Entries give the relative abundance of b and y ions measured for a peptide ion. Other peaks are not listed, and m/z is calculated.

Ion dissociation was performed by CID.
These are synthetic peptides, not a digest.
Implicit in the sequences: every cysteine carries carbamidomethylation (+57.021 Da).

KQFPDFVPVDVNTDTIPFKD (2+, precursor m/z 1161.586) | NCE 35
404.229 8 b3
409.208 2 y3
501.282 1 b4
506.261 80 y4
575.293 1 y10++
587.301 3 b10++
616.309 18 b5
619.345 11 y5
682.341 2 y12++
720.393 18 y6
744.380 1 b13++
763.377 11 b6
780.401 1 y14++
835.420 10 y7
852.417 3 b15++
862.446 100 b7
911.449 2 y16++
936.467 7 y8
957.486 4 b17++
959.499 4 b8
1050.510 14 y9
1058.567 11 b9
1095.068 2 b19++
1097.539 7 y19++
1149.579 25 y10

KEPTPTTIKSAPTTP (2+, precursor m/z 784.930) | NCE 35
258.145 8 b2
318.166 1 y3
351.195 1 y7++
355.198 2 b3
378.200 1 b7++
415.219 17 y4
456.245 28 b4
458.261 4 y9++
486.256 4 y5
508.785 1 y10++
542.306 2 b10++
553.298 2 b5
557.311 22 y11++
573.288 3 y6
577.824 1 b11++
607.835 4 y12++
626.351 3 b12++
654.346 11 b6
656.361 43 y13++
676.875 10 b13++
701.383 22 y7
720.883 29 y14++
727.398 100 b14++
755.393 10 b7
814.467 7 y8
868.477 35 b8
915.515 7 y9
996.572 18 b9
1016.562 4 y10
1083.604 4 b10
1113.615 53 y11
1154.642 51 b11
1214.663 4 y12
1251.694 1 b12
1311.715 55 y13
1352.742 3 b13
1440.758 4 y14
1453.790 2 b14

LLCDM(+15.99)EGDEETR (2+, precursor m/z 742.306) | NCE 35
227.175 2 b2
276.167 10 y2
387.206 7 b3
405.209 7 y3
418.175 1 y7++
491.693 1 y8++
502.233 5 b4
534.252 13 y4
549.206 1 y9++
629.222 100 y10++
649.268 9 b5
649.279 9 y5
685.764 16 y11++
706.300 26 y6
778.311 7 b6
835.332 18 b7
835.343 18 y7
950.359 8 b8
982.378 16 y8
1079.402 6 b9
1097.405 26 y9
1208.445 6 b10
1257.436 25 y10
1309.492 3 b11
1370.520 1 y11